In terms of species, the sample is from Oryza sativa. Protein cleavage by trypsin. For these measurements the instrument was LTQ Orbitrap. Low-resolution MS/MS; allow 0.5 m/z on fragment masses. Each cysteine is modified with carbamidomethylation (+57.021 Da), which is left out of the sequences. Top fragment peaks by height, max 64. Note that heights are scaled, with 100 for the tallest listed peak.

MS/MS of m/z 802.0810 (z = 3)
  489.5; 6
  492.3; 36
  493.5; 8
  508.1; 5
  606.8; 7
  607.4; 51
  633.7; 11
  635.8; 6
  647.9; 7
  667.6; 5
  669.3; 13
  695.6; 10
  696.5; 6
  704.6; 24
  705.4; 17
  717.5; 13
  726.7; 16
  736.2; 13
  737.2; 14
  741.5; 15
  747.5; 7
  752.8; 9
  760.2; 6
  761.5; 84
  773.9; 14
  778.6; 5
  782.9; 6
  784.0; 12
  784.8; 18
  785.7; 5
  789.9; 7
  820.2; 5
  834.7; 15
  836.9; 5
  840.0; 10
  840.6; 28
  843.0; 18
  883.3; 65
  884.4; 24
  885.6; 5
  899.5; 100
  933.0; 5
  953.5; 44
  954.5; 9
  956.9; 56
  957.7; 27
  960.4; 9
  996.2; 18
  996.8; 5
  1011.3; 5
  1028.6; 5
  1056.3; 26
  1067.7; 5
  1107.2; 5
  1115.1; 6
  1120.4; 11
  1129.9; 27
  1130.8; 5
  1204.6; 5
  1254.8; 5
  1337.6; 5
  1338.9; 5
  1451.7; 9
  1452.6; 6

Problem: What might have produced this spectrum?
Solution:
* RDQDLLVLPTDAALFEDPTFK (confidence 0.99)

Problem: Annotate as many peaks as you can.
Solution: 899.5 b16++; 761.5 b14++; 883.3 y7; 956.9 b17++; 607.4 y5; 953.5 b8; 492.3 y4; 840.6 b7; 1129.9 b20++; 1056.3 b19++; 884.4 y7 13C; 726.7 y13++; 741.5 b6; 773.9 y14-H2O++; 717.5 y13-H2O++; 736.2 y6; 633.7 b11++; 954.5 b8 13C; 1451.7 y13; 782.9 y14++; 1452.6 y13 13C

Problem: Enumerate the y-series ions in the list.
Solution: y4, y5, y6, y7, y13 and y14.

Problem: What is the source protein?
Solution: Probable L-ascorbate peroxidase 7, chloroplastic (APX7, Q7XJ02), residues 298 to 318.